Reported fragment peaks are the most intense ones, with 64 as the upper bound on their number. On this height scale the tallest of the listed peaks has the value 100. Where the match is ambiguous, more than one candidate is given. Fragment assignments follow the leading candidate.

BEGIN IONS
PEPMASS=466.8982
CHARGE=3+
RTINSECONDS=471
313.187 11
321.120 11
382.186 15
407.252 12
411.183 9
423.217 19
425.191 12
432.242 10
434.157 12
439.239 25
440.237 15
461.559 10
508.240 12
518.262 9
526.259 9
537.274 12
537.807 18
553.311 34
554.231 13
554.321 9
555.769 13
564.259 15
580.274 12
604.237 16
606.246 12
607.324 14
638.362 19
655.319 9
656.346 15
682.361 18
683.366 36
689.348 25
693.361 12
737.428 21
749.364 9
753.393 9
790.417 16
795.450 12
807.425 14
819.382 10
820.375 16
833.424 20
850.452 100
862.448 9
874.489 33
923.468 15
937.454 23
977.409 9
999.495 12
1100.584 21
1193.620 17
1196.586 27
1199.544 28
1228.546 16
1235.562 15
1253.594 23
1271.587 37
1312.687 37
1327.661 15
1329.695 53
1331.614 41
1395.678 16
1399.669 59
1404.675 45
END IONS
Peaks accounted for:
* 440.237 = y3+
* 553.311 = y4+
* 682.361 = y5+
* 795.450 = y6+
* 1199.544 = y9+
* 604.237 = b5+
* 423.217 = y3-NH3+
Sequence: KAC(cam)DELELHQR
Confidence: 90%
Other contenders: n/a
PTMs: carbamidomethylation on C3 | Formula: C57H95N19O20S | Error: +0.4 ppm | Explained intensity: 11% | From protein: Zinc finger MYND domain-containing protein 11 (Zmynd11, Q8R5C8) | Location: 345-355 | Observed mass: 1397.673 Da | Order not shown by the fragments: K1-A2, C3-E5, H9-R11

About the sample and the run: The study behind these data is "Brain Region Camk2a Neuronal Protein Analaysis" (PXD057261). The material is from Mus musculus. Sample conditions: extract: BONCAT-labelled protein enrichment (DBCO beads). Digestion protease: trypsin. These spectra were measured on timsTOF Pro.